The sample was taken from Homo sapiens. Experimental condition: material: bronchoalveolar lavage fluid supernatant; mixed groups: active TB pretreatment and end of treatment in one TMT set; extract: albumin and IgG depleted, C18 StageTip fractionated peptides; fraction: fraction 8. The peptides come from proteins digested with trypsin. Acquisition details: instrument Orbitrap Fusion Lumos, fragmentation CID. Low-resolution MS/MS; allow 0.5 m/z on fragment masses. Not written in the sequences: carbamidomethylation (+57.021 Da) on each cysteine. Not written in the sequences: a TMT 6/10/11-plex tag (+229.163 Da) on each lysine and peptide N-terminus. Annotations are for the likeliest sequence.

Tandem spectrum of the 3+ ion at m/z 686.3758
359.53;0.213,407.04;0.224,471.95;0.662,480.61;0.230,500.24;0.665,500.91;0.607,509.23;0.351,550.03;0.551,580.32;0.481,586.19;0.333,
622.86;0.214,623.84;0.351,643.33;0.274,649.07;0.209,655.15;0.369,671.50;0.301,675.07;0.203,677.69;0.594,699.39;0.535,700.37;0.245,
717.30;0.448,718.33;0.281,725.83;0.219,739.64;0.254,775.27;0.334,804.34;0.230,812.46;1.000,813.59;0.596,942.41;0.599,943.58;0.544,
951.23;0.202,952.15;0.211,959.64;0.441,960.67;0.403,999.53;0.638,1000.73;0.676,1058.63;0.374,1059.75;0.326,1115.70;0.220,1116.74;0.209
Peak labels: y8 2+ (471.95) | y9 2+ (500.24) | y4 (509.23) | y10 2+ (550.03) | y5 (580.32) | b3 (586.19) | b4 (699.39) | b4 iso1 (700.37) | y6 (717.30) | b11 2+ (739.64) | b12 2+ (775.27) | b5 (812.46) | b5 iso1 (813.59) | y8 (942.41) | b6 (959.64) | y9 (999.53) | b7 (1058.63) | b8 (1115.70)
Peptide candidates:
- NLELIFVGPQHAGNYR	confident, 99%
Mods: only the fixed ones
Precursor mass error: -0.1 ppm
Share of listed intensity explained: 55%
Bond coverage: 9 of 15
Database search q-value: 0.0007
From protein: Alpha-1B-glycoprotein (A1BG, P04217)
Position in protein: 454-469
Species: Homo sapiens
Observed mass: 2056.106 Da
Cleavage: one end was not made by the enzyme